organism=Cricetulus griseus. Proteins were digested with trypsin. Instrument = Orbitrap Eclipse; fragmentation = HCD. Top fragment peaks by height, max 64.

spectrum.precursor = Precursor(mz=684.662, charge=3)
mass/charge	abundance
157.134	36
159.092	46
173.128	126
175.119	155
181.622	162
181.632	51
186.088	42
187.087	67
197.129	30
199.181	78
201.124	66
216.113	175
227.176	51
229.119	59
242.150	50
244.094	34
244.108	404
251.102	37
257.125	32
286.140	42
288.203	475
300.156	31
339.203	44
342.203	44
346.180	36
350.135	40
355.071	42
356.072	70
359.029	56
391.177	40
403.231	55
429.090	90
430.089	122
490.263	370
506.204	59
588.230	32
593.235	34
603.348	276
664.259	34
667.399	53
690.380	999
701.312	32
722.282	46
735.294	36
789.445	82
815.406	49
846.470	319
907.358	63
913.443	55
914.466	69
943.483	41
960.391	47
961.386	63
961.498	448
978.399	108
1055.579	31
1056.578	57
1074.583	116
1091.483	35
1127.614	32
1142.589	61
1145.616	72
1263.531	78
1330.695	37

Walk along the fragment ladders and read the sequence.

The 3+ precursor at m/z 684.662 corresponds to a neutral mass of 2050.964 Da.

Here is the y series, read from the C-terminus and starting from water plus a proton (19.018):
y1 175.119: +156.101 = R
y2 288.203: +113.084 = L/I
y3 403.231: +115.028 = D
y4 490.263: +87.032 = S
y5 603.348: +113.085 = L/I
y6 690.380: +87.032 = S
y7 789.445: +99.065 = V
y8 846.470: +57.025 = G
y9 961.498: +115.028 = D
y10 1074.583: +113.085 = L/I
y11 1145.616: +71.033 = A
y13 1330.695: +185.079 = a mass that would fit A + N, or G + Q
From: last y ion; to: whole peptide (MH+); difference: 721.28 = a stretch of undetermined residues

b series from the N-terminal end, starting value H+ (1.007):
b2 244.108: +243.101 = a mass that would fit D + Q, or E + N, or G + W
b3 391.177: +147.069 = F
b4 506.204: +115.027 = D
b5 593.235: +87.031 = S
b6 722.282: +129.047 = E
b8 907.358: +185.076 = a mass that would fit A + N, or G + Q
b9 978.399: +71.041 = A
b10 1091.483: +113.084 = L/I
b12 1263.531: +172.048 = a mass that would fit D + G

What the steps support is (243.101 Da)FDSE(185.076 Da)ALDGVSLSDLR; they leave the rest open. L is written for L/I.

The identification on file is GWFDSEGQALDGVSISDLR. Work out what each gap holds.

The gap of 243.101 is GW, calculated 243.101.
The gap of 185.076 is GQ, calculated 185.080.
Its calculated mass is 2050.960 Da, and the precursor gives 2050.964.

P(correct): 0.99
Explained peaks: 159.092 immonium W, 173.128 internal SI-CO, 175.119 y1, 186.088 internal GQ, 201.124 internal SI, 216.113 a2, 229.119 internal LD, 244.108 b2, 257.125 internal GQA, 286.140 internal LDG, 288.203 y2, 300.156 internal ALD, 350.135 internal FDS, 391.177 b3, 403.231 y3, 490.263 y4, 506.204 b4, 593.235 b5, 603.348 y5, 690.380 y6, 722.282 b6, 789.445 y7, 846.470 y8, 907.358 b8, 943.483 y9-H2O, 960.391 b9-H2O, 961.498 y9, 978.399 b9, 1056.578 y10-H2O, 1074.583 y10, 1091.483 b10, 1127.614 y11-H2O, 1145.616 y11, 1263.531 b12, 1330.695 y13